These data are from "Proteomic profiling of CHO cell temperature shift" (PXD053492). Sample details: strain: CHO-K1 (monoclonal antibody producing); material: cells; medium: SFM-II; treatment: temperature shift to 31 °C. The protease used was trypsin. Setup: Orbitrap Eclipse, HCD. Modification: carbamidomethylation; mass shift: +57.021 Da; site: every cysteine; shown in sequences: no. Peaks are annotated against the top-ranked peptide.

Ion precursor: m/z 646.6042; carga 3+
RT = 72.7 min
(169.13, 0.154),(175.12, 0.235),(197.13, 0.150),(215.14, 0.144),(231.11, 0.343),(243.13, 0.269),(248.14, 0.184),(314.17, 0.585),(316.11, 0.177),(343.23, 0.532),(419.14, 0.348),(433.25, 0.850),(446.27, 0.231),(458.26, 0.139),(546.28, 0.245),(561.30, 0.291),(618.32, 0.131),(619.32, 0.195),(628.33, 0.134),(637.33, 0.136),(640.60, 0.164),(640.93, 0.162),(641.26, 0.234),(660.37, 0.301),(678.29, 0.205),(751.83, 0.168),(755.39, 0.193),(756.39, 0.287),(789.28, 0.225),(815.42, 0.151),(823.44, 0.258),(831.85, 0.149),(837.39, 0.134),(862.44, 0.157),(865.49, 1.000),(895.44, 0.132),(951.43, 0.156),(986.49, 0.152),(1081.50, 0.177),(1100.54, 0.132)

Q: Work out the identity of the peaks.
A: y3 (343.23); y4 (458.26); y7 (895.44); y9 (1081.50); y11^2 (678.29); y12^2 (751.83); y13^2 (831.85); b3-NH3 (419.14); b12-H2O^2 (789.28); a2 (248.14); parent-H2O^3 (640.60); parent-NH3^3 (640.93); parent-NH3^3 M+1 (641.26)

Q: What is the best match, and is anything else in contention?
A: {"QFCFNCGENWHDPVK": "99%"}

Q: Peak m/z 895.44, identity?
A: The peak at m/z 895.44 is assigned to y7, which represents the last 7 residues (NWHDPVK), charge 1+.

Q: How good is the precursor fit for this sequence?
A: Expected m/z 646.6068; deviation -4.0 ppm.

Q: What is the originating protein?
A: E3 ubiquitin-protein ligase ARIH1 (Arih1, A0A8C2MXR1), residues 300 to 314; the same sequence is also encoded elsewhere (other genes: 1).